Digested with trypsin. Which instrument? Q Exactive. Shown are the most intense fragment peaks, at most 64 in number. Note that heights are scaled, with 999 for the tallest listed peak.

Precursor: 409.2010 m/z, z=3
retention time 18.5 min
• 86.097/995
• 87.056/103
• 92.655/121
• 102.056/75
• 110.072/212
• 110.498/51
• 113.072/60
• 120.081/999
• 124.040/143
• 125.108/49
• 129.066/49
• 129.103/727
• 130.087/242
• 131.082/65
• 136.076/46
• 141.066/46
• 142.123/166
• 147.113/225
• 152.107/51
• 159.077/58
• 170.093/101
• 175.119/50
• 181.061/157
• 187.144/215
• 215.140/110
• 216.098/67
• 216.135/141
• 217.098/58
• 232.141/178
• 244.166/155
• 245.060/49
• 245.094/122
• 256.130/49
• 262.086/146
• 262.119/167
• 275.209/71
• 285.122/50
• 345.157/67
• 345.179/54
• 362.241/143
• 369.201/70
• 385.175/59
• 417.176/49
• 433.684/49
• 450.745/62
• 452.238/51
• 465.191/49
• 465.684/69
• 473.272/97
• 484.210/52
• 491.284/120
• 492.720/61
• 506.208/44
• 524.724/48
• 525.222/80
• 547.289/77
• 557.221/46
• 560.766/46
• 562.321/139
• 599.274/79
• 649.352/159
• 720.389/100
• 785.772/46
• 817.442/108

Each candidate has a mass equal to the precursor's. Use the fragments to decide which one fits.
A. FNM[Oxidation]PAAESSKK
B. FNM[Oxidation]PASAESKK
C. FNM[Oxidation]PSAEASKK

Candidate B. Compare the matched b and y ions: 8 for A, 10 for B and 8 for C.

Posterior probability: 99%
Identified fragments: 147.113 -> y(1), 275.209 -> y(2), 362.241 -> y(3), 491.284 -> y(4), 562.321 -> y(5), 649.352 -> y(6), 720.389 -> y(7), 817.442 -> y(8), 262.119 -> b(2), 506.208 -> b(4), 129.103 -> y(1)-H2O, 130.087 -> y(1)-NH3, 473.272 -> y(4)-H2O, 245.094 -> b(2)-NH3, 345.157 -> b(3)-CH4SO, 256.130 -> int PAS, 345.179 -> int ESK, 87.056 -> imm. N, 102.056 -> imm. E, 120.081 -> imm. F